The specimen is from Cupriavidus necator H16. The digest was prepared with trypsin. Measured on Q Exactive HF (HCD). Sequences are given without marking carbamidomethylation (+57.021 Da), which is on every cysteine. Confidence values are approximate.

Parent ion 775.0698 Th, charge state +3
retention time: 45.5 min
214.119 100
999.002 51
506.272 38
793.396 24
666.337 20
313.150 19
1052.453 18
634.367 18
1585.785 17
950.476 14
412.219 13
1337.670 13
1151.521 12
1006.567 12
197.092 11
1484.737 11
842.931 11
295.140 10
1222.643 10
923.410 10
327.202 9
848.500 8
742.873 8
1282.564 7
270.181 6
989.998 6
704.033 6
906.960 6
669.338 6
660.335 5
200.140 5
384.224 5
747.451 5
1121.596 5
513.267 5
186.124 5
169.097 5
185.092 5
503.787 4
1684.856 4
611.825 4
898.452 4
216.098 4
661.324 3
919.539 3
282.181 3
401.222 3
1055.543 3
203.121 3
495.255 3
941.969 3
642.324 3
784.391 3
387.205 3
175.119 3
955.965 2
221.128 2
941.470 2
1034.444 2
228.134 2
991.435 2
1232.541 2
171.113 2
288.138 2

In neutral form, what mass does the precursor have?
A neutral mass of 2322.188 Da follows from (m/z − 1.00728) × 3.

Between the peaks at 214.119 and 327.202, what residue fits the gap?
A gap of 113.083 fits leucine or isoleucine (L/I), residue mass 113.084.

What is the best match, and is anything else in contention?
VNIPSQVTFDTDSATIKPSFR [99%]

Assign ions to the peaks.
175.119: y1 +R, 506.272: y4 +PSF, 634.367: y5 +K, 747.451: y6 +I, 848.500: y7 +T, 919.539: y8 +A, 1006.567: y9 +S, 503.787: y9 2+, 1121.596: y10 +D, 1222.643: y11 +T, 611.825: y11 2+, 1337.670: y12 +D, 669.338: y12 2+, 1484.737: y13 +F, 742.873: y13 2+, 1585.785: y14 +T, 793.396: y14 2+, 1684.856: y15 +V, 842.931: y15 2+, 906.960: y16 2+ +Q, 950.476: y17 2+ +S, 999.002: y18 2+ +P, 666.337: y18 3+, 1055.543: y19 2+ +I, 704.033: y19 3+, 214.119: b2 +VN, 327.202: b3 +I, 660.335: y12-H2O 2+, 784.391: y14-H2O 2+, 898.452: y16-NH3 2+, 941.470: y17-H2O 2+, 941.969: y17-NH3 2+, 989.998: y18-H2O 2+, 197.092: b2-NH3, 186.124: a2, 185.092: internal PS, 200.140: internal NI-CO, 216.098: internal SQ, 228.134: internal NI, 295.140: internal PSQ-H2O, 313.150: internal PSQ, 412.219: internal NIPS, 513.267: internal PSQVT